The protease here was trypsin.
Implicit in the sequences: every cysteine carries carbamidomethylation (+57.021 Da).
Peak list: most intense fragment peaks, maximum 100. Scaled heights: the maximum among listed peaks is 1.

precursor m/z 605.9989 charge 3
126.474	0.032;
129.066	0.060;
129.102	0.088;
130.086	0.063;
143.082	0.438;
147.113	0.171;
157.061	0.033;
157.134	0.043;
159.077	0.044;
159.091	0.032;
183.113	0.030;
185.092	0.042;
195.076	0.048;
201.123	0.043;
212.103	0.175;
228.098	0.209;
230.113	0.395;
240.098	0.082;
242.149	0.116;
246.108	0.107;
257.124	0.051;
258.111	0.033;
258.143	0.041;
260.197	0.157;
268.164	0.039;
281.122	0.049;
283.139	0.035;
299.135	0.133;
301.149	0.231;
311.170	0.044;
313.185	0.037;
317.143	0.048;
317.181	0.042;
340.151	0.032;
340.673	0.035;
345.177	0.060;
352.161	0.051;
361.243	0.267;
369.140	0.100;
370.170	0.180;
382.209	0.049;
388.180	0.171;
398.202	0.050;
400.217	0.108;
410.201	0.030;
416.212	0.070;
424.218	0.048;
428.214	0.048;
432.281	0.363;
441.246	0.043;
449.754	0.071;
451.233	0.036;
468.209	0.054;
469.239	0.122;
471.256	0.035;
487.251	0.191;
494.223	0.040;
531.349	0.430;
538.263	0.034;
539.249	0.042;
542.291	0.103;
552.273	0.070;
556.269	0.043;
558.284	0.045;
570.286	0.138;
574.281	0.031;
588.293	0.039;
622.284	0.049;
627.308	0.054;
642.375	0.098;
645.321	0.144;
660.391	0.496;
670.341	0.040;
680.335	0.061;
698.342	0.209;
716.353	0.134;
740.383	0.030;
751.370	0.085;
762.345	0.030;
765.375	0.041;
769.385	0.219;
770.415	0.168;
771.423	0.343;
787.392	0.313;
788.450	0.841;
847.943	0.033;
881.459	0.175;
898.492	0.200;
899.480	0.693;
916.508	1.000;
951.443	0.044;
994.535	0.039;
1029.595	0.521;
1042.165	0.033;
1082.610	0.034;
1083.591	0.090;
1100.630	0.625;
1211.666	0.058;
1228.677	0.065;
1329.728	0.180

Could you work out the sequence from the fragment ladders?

From precursor m/z 605.9989 and charge 3+, the neutral mass comes to 1814.975 Da.

In the y series, reading runs from the C-terminus and begins at water plus a proton (19.018):
y1 147.113: +128.095 = K
y2 260.197: +113.084 = L/I
y3 361.243: +101.046 = T
y4 432.281: +71.038 = A
y5 531.349: +99.068 = V
y6 660.391: +129.042 = E
y7 788.450: +128.059 = Q
y8 916.508: +128.058 = Q
y9 1029.595: +113.087 = L/I
y10 1100.630: +71.035 = A
y11 1228.677: +128.047 = Q
y12 1329.728: +101.051 = T
Delta mass, final y ion to intact peptide (MH+): 486.25 = residues left unassigned

Series: b; read from: N-terminus; start: a proton (1.007):
b2 143.082: +142.075 = perhaps A + A
b3 230.113: +87.031 = S
b4 317.143: +87.030 = S
b5 388.180: +71.037 = A
b6 487.251: +99.071 = V
b7 588.293: +101.042 = T
b8 716.353: +128.060 = Q
b9 787.392: +71.039 = A

Reading, N- to C-terminus: (142.075 Da)SSAVTQALQQEVATLK (unresolved stretches are given as masses). I and L are not distinguished.

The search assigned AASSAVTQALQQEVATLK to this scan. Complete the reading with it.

The gap of 142.075 is AA, calculated 142.074.
The peptide's calculated mass is 1814.974 Da.

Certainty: near certain
What each peak is: 916.508: y8; 788.450: y7; 899.480: y8-NH3; 1100.630: y10; 1029.595: y9; 660.391: y6; 143.082: b2; 531.349: y5; 230.113: b3; 432.281: y4; 771.423: y7-NH3; 787.392: b9; 361.243: y3; 301.149: internal-TQA; 769.385: b9-H2O; 228.098: internal-ASS-H2O; 698.342: b8-H2O; 898.492: y8-H2O; 487.251: b6; 1329.728: y12; 370.170: b5-H2O; 212.103: b3-H2O; 147.113: y1; 388.180: b5; 260.197: y2; 570.286: b7-H2O; 716.353: b8; 299.135: b4-H2O; 469.239: b6-H2O; 242.149: internal-LQ; 400.217: internal-AVTQ; 246.108: internal-ASS; 642.375: y6-H2O; 1083.591: y10-NH3; 129.102: y1-H2O; 449.754: y8-H2O(2+); 1228.677: y11; 130.086: y1-NH3; 345.177: internal-SSAV; 1211.666: y11-NH3; 257.124: internal-QQ; 428.214: internal-QEVA; 317.143: b4; 159.077: internal-AS; 201.123: internal-VT; 441.246: internal-QALQ; 258.143: internal-SAV; 588.293: b7; 313.185: internal-QAL; 283.139: internal-TQA-H2O; 1082.610: y10-H2O; 183.113: internal-VT-H2O